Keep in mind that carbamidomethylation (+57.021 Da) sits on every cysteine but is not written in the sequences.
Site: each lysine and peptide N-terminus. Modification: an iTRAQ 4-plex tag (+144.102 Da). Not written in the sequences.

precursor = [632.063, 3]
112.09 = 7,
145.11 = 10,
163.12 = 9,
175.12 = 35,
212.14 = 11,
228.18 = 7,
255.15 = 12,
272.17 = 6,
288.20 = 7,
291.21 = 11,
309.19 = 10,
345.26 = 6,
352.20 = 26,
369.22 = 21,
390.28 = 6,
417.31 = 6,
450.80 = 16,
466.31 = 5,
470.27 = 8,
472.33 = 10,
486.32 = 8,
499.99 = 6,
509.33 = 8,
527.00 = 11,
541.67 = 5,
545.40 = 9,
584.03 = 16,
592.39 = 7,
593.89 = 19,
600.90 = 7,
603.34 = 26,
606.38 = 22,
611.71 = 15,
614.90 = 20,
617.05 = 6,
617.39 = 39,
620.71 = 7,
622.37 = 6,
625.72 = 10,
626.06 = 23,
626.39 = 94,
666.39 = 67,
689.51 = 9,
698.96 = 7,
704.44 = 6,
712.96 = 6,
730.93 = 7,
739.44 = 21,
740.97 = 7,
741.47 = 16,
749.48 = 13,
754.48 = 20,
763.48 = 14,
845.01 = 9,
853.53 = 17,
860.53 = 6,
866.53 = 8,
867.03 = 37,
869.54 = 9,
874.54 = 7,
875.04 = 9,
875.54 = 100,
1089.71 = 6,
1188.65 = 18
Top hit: KKPNATRPVTPPR, very high
Mods: only the fixed ones
Elemental formula: C76[13C]9H148N25[15N]3O20
Matched intensity: 51%
Protein: Serine/threonine-protein phosphatase PP1-gamma catalytic subunit (Ppp1cc, P63087)
Location: 302-314
Organism: Mus musculus
Residues whose order the peaks leave open: P3-N4, T6-R7, P8-V9
Fragment matches: 175.12 y1; 272.17 y2; 369.22 y3; 470.27 y4; 666.39 y6; 603.34 y11 2+; 739.44 y12 2+; 417.31 b1; 689.51 b2; 345.26 b2 2+; 450.80 b4 2+; 486.32 b5 2+; 614.90 b7 2+; 712.96 b9 2+; 763.48 b10 2+; 860.53 b12 2+; 255.15 y2-NH3; 352.20 y3-NH3; 1188.65 y11-NH3; 730.93 y12-NH3 2+; 606.38 b7-NH3 2+; 704.44 b9-NH3 2+; 754.48 b10-H2O 2+; 626.06 p-H2O 3+; 626.39 p-NH3 3+; 112.09 imm R-NH3; 145.11 intact tag

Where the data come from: This one is from Mus musculus. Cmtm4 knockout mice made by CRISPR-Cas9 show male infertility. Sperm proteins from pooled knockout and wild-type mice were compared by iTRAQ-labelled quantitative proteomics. Experimental condition: material: sperm; itraq mix: Cmtm4 knockout and wild type. Cleavage enzyme: trypsin. Instrument: Q Exactive.